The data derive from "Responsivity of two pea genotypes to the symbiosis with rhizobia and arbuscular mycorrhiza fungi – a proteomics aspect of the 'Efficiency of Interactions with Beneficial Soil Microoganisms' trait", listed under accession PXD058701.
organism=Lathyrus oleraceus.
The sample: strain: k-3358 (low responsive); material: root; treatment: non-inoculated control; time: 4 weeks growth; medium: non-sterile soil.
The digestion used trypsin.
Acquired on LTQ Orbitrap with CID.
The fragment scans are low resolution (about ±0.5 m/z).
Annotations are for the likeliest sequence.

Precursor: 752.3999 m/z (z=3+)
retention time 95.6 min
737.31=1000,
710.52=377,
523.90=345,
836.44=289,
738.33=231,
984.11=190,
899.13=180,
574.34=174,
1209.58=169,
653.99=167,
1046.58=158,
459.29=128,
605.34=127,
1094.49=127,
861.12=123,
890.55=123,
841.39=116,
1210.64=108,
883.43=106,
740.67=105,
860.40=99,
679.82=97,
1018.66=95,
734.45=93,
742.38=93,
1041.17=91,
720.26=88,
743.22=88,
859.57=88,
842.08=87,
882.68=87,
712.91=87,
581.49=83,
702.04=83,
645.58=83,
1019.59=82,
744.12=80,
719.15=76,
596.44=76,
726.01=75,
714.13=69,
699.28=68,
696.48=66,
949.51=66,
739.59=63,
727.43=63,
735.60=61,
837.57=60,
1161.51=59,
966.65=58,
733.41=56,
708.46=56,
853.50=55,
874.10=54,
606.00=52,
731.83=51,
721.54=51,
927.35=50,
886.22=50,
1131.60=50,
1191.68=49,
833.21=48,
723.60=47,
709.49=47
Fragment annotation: 459.29: y4, 523.90: y9²⁺, 574.34: y5, 581.49: y10²⁺, 596.44: b10-H2O²⁺, 605.34: b10²⁺, 645.58: y11²⁺, 653.99: b11²⁺, 710.52: b12²⁺, 737.31: y6, 738.33: y6+i, 836.44: y7, 837.57: y7+i, 841.39: b14²⁺, 853.50: b7, 899.13: b15²⁺, 966.65: b8, 984.11: b17²⁺, 1041.17: b18²⁺, 1046.58: y9, 1094.49: b9, 1161.51: y10, 1191.68: b10-H2O, 1209.58: b10, 1210.64: b10+i
Proposed sequence: VLIFHNEIQDPLVYDGLNR (high)
Modified residues: none
Elemental formula: C103H159N27O30
Theoretical neutral mass: 2254.1746 Da
Mass error: +1.4 ppm
Matched intensity: 61%
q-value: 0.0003
From protein: Sieve element occlusion (KIW84_063245, A0A9D4W9K0)
Position in protein: 322-340
Taxon: Pisum sativum
Measured neutral mass: 2254.178 Da